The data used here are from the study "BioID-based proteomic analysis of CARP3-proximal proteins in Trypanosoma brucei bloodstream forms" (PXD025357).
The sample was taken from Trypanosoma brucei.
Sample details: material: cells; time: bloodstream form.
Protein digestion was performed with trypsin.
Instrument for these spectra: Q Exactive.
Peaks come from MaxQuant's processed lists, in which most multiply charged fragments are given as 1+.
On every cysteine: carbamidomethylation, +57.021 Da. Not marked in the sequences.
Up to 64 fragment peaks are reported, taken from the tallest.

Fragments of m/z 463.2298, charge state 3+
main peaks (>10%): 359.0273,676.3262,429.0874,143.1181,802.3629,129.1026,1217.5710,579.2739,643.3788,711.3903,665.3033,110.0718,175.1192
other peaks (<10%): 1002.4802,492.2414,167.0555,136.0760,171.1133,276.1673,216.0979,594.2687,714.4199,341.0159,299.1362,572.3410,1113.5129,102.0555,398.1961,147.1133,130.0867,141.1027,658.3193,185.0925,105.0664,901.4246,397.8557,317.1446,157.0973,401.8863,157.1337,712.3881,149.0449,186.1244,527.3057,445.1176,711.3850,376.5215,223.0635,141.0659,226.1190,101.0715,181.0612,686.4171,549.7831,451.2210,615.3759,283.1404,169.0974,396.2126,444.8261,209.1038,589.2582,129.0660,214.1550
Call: AVSQTVHACSTAR, probability 99%
Formula: C55H94N20O20S
Precursor mass error: +0.1 ppm
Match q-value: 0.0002
Species: Trypanosoma brucei
Neutral mass: 1386.668 Da
Order not fixed by the main ion series: A1-V2, S3-Q4, C9-A12
Marked peaks: 143.12 [a2], 802.36 [y7], 1217.57 [y11], 665.30 [y6], 110.07 [imm. H], 175.12 [y1], 1002.48 [y9], 171.11 [b2], 594.27 [y5], 299.14 [internal SQT-H2O], 1113.51 [y10-NH3], 901.42 [y8], 317.14 [internal SQT], 101.07 [imm. Q], 451.22 [y8++]